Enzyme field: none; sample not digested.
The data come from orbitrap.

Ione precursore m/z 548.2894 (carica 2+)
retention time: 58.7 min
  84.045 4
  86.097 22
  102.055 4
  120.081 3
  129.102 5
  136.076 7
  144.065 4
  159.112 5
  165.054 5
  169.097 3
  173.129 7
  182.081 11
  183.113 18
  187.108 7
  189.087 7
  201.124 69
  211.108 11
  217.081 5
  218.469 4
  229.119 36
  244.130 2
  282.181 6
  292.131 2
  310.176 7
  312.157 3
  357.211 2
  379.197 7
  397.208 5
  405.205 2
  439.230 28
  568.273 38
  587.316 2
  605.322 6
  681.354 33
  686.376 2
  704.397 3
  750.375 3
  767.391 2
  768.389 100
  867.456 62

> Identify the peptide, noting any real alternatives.
EVVSLETRY (confidence 0.99)

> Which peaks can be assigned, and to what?
imm E-H2O 84.045
imm L/I 86.097
a1 102.055
imm Y 136.076
int(VS-CO) 159.112
int(VS-H2O) 169.097
y1 182.081
int(VS) 187.108
a2 201.124
b2-H2O 211.108
b2 229.119
b3-H2O 310.176
b4-H2O 397.208
y3 439.230
y4 568.273
y5 681.354
y6-H2O 750.375
y6 768.389
y7 867.456

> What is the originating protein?
Centrosomal protein 15 (CEP15, Q9HBI5), residues 79 to 87.

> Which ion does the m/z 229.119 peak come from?
The annotation at m/z 229.119 is b2, which stands for the first 2 residues (EV), charge 1+.

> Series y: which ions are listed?
y1, y3, y4, y5, y6 and y7.

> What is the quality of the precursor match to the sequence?
Computed m/z 548.2877, giving +3.2 ppm error.